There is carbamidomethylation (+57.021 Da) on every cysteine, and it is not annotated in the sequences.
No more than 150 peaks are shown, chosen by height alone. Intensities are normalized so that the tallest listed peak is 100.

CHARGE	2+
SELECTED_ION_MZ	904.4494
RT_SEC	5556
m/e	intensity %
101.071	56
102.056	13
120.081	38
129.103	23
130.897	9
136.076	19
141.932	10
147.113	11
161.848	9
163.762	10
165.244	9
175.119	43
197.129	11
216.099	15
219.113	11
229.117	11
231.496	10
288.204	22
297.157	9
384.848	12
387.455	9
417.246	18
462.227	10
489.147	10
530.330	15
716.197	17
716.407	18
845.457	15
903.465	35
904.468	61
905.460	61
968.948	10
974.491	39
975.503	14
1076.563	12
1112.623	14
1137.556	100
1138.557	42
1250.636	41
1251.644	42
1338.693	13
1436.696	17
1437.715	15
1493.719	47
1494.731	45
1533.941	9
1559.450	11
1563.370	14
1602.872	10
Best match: VSQGGELYEEWLELR
P(correct): 99%
Mass error: +3.0 ppm; Explained intensity: 56%; Residues whose order the peaks leave open: V1-Q3, G5-E6
Interpreted peaks: 1137.556 is y8 | 101.071 is immonium Q | 1493.719 is y12 | 1494.731 is y12 iso1 | 175.119 is y1 | 1251.644 is y9 iso1 | 1138.557 is y8 iso1 | 1250.636 is y9 | 974.491 is y7 | 288.204 is y2 | 136.076 is immonium Y | 417.246 is y3 | 716.407 is y5 | 1436.696 is y11 | 845.457 is y6 | 530.330 is y4 | 216.099 is internal-SQ | 975.503 is y7 iso1 | 102.056 is immonium E | 297.157 is b3-H2O

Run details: The sample was sourced from Homo sapiens. Sample conditions: material: kidney tissue; method: LC-MS/MS, Q Exactive HF. Which fragmentation method? HCD.